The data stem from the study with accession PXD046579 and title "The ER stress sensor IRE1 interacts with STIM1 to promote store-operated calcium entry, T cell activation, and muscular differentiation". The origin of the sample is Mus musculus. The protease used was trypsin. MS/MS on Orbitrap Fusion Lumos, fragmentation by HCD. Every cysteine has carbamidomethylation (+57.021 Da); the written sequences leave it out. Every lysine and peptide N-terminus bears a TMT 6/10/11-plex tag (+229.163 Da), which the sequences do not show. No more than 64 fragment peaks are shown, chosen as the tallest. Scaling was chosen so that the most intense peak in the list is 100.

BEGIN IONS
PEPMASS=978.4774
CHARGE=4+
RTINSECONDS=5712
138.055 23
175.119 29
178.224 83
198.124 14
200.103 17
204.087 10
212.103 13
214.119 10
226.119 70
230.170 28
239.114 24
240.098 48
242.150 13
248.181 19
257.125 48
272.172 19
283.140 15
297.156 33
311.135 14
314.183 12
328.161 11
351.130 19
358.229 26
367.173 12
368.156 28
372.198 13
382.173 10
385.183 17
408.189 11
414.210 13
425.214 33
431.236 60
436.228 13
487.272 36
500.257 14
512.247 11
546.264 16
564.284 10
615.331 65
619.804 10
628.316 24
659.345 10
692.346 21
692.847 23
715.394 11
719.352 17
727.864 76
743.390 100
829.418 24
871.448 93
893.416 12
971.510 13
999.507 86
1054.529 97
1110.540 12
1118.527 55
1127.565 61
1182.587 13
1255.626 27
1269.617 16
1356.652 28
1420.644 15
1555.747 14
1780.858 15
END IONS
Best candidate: QEQQQQQQQAAAVAAASAPQAQSSQPQSM[Oxidation]LDQQR - strong, 90%
Modifications: oxidation on M29; Elemental formula: C155[13C]4H261N52[15N]O60S; Precursor mass error: -0.6 ppm; Share of listed intensity explained: 60%; Backbone bonds with an ion: 15 of 33; Taxon: Mus musculus; Precursor neutral mass: 3909.880 Da
Ions assigned: 743.390 b4, 1054.529 y9-CH4SO, 871.448 b5, 999.507 b6, 615.331 b3, 1127.565 b7, 431.236 y3, 1118.527 y9, 487.272 b2, 297.156 int. APQ, 425.214 int. PQAQ, 175.119 y1, 1356.652 y12-CH4SO, 230.170 tag ion, 1255.626 b8, 358.229 b1, 829.418 y7-CH4SO, 385.183 int. QQQ, 546.264 y4, 1269.617 y11-CH4SO, 1780.858 y16-CH4SO, 1420.644 y12, 1555.747 y14-CH4SO, 242.150 int. AAV, 971.510 a6, 414.210 y3-NH3, 1182.587 y10-CH4SO, 1110.540 b7-NH3, 893.416 y7, 328.161 int. QQA, 512.247 int. PQAQS, 715.394 a4, 659.345 y5, 214.119 int. AAA